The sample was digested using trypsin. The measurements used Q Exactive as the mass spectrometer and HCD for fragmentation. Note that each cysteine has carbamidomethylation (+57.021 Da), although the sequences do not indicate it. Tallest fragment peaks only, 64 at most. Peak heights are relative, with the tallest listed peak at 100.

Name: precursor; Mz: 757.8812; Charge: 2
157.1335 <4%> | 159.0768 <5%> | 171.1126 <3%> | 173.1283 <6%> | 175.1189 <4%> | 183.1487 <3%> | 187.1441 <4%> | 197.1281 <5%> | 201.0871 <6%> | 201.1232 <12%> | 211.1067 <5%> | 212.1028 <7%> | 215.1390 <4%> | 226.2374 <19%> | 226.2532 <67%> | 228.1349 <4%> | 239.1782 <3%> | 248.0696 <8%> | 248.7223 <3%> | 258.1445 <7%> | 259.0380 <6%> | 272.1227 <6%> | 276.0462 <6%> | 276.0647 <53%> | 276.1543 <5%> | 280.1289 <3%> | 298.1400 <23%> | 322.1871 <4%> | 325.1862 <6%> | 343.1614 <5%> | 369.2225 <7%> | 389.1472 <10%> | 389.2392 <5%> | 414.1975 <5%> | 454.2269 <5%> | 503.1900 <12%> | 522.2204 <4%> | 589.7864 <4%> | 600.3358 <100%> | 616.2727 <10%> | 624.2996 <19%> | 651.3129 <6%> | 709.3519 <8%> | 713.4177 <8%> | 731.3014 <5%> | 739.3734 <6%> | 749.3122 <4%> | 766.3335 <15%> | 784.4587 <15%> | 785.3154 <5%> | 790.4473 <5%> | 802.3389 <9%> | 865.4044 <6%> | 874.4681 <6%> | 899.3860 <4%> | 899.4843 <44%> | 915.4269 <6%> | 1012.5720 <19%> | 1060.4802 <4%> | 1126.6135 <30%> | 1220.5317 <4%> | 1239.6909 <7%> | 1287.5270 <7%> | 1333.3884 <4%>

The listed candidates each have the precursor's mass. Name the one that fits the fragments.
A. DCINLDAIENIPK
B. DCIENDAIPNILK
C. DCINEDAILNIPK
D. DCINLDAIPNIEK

D
Matched ions (b and y): 14 for A, 4 for B, 6 for C and 16 for D.

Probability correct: 0.99
Matched peaks: 600.3358 y5, 276.0647 b2, 899.4843 y8, 1126.6135 y10, 1012.5720 y9, 784.4587 y7, 503.1900 b4, 616.2727 b5, 389.1472 b3, 802.3389 b7, 248.0696 a2, 713.4177 y6, 258.1445 y2-H2O, 1239.6909 y11, 212.1028 internal PN, 325.1862 internal IPN, 915.4269 b8, 454.2269 internal PNIE, 785.3154 b7-NH3, 343.1614 internal NLD, 276.1543 y2, 414.1975 internal NLDA, 389.2392 y3, 731.3014 b6, 228.1349 internal IN